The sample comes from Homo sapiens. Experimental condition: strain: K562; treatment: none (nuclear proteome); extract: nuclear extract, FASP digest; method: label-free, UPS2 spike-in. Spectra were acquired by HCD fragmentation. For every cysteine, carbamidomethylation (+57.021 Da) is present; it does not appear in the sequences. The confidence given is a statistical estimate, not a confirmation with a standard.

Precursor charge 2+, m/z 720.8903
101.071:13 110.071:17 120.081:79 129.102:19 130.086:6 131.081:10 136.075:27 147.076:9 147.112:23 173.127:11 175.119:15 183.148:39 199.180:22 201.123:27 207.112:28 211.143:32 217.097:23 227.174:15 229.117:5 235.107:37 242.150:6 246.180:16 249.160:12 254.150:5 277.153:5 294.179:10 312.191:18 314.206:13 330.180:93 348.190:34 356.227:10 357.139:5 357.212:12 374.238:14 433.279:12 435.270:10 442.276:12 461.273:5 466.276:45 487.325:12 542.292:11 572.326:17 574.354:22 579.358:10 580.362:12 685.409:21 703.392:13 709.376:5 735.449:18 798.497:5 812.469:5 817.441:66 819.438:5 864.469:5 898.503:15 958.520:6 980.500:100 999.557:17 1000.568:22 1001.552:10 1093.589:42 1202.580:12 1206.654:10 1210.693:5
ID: FSLLYNESLQVK, probability 99%
Modifications: none; Chemical formula: C67H105N15O20; Precursor mass error: +0.0 ppm; From protein: E3 ubiquitin-protein ligase BRE1B (RNF40, O75150); Protein's organism: Homo sapiens
Explained peaks: y8 (980.500) | b3-H2O (330.180) | imm(F) (120.081) | y7 (817.441) | y9 (1093.589) | b2 (235.107) | b3 (348.190) | a2 (207.112) | imm(Y) (136.075) | int(SL) (201.123) | y1 (147.112) | b2-H2O (217.097) | y5 (574.354) | int(LL-CO) (199.180) | y1-H2O (129.102) | y2 (246.180) | int(LL) (227.174) | y3 (374.238) | y6 (703.392) | int(SLL) (314.206) | imm(Q) (101.071) | y4 (487.325) | a4 (433.279) | y3-NH3 (357.212) | int(LY-CO) (249.160) | int(SL-CO) (173.127) | y3-H2O (356.227) | y1-NH3 (130.086) | int(LQ) (242.150) | int(LY) (277.153) | b4 (461.273)